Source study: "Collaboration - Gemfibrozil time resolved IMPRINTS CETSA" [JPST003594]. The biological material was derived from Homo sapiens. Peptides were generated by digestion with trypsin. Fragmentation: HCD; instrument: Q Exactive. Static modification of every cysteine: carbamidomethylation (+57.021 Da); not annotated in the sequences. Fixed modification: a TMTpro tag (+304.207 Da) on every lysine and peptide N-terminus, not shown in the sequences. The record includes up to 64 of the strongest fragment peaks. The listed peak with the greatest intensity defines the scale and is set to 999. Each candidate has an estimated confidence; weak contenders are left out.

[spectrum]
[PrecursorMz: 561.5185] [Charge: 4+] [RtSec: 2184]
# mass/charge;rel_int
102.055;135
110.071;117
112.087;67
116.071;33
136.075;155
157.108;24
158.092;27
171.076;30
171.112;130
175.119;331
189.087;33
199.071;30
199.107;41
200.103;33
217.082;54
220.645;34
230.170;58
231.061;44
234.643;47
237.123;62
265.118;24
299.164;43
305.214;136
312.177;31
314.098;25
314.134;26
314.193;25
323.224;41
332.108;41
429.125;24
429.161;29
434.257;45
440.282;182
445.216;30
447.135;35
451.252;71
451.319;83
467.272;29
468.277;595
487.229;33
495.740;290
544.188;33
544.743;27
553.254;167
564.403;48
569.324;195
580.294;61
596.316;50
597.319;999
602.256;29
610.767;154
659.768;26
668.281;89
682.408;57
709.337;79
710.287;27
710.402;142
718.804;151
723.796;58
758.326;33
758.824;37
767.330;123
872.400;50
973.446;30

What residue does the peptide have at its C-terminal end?
Arginine (R)

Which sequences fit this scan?
YELPTDDDTYEEHRR (0.99)

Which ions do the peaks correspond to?
175.119 y1, 234.643 y3^2, 299.164 y4^2, 445.216 y6^2, 495.740 y7^2, 553.254 y8^2, 610.767 y9^2, 668.281 y10^2, 718.804 y11^2, 767.330 y12^2, 468.277 b1, 597.319 b2, 710.402 b3, 157.108 y1-H2O, 158.092 y1-NH3, 314.193 y2-NH3, 451.252 y3-NH3, 580.294 y4-NH3, 709.337 y5-NH3, 872.400 y6-NH3, 973.446 y7-NH3, 487.229 y7-NH3^2, 544.743 y8-NH3^2, 602.256 y9-NH3^2, 659.768 y10-NH3^2, 710.287 y11-NH3^2, 758.326 y12-H2O^2, 758.824 y12-NH3^2, 440.282 a1, 569.324 a2, 682.408 a3, 171.112 internal-PT-CO, 189.087 internal-TD-CO, 199.071 internal-TD-H2O, 199.107 internal-PT, 217.082 internal-TD, 231.061 internal-DD, 237.123 internal-TY-CO, 265.118 internal-TY, 314.098 internal-TDD-H2O, 314.134 internal-PTD, 332.108 internal-TDD, 429.161 internal-PTDD, 447.135 internal-TDDD, 544.188 internal-PTDDD, 102.055 imm. E, 110.071 imm. H, 112.087 imm. R-NH3, 136.075 imm. Y, 305.214 cleaved tag

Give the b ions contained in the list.
b1, b2 and b3.

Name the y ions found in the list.
y1, y3, y4, y6, y7, y8, y9, y10, y11 and y12.

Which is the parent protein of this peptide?
E3 ubiquitin-protein ligase RNF181 (RNF181, Q9P0P0), residues 118 to 132.

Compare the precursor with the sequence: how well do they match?
Since the calculated m/z is 561.5189, the error works out to -0.6 ppm.